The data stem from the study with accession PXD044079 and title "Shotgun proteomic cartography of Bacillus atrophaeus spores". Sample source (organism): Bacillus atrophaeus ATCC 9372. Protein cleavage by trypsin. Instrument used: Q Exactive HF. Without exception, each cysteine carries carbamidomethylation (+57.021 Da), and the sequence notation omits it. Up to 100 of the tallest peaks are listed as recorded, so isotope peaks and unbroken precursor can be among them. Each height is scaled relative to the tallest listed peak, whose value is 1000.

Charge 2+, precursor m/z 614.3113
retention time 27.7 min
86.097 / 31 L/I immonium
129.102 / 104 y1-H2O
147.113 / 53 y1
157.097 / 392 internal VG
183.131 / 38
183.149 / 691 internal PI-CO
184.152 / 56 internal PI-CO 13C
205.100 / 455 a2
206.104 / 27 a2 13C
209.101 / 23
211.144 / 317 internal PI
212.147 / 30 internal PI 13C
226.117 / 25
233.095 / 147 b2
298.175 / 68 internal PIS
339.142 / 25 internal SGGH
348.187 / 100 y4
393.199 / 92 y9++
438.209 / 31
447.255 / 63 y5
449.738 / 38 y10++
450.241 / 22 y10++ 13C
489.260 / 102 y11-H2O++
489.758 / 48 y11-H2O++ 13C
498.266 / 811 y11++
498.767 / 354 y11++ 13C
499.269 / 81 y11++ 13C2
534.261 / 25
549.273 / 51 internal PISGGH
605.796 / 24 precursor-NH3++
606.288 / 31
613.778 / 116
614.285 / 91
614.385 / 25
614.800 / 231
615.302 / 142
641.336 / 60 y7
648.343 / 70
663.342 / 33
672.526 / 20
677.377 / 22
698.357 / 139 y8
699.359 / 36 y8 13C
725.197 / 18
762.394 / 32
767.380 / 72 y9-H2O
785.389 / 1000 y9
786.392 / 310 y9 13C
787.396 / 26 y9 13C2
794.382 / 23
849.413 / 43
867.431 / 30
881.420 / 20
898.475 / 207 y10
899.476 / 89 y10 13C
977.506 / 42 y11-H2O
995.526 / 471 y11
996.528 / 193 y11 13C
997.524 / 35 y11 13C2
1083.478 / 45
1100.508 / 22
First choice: TMPISGGHVGGSK
How sure: 99%
Other candidates: n/a
Formula: C51H86N16O17S | Calculated monoisotopic mass: 1226.6078 Da | Intensity explained: 86% | Backbone bonds with an ion: 8 of 12 | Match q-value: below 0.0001 | Order not fixed by the main ion series: T1-M2, G7-H8, G10-S12